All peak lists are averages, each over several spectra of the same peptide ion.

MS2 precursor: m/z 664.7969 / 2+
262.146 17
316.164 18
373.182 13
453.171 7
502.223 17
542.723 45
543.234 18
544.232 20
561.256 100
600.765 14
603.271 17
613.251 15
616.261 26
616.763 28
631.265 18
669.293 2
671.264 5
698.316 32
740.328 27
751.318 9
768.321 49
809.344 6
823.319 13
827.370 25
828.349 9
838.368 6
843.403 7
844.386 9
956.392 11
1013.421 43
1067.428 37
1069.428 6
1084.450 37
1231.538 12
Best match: PFAGEEHPSDSR (99%)
Mods: none | Bonds covered: 8 of 11
Labelled peaks:
262.146: y2
561.256: y5
698.316: y6
956.392: y8
1013.421: y9
1084.450: y10
542.723: y10²⁺
616.261: y11²⁺
316.164: b3
373.182: b4
502.223: b5
631.265: b6
768.321: b7
1067.428: b10
544.232: y5-NH3
809.344: y7-H2O
613.251: b6-H2O
603.271: a6
740.328: a7
453.171: int GEEH
543.234: y10²⁺+i
616.763: y11²⁺+i

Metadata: Source organism: Zea mays. Fragmentation type: CID.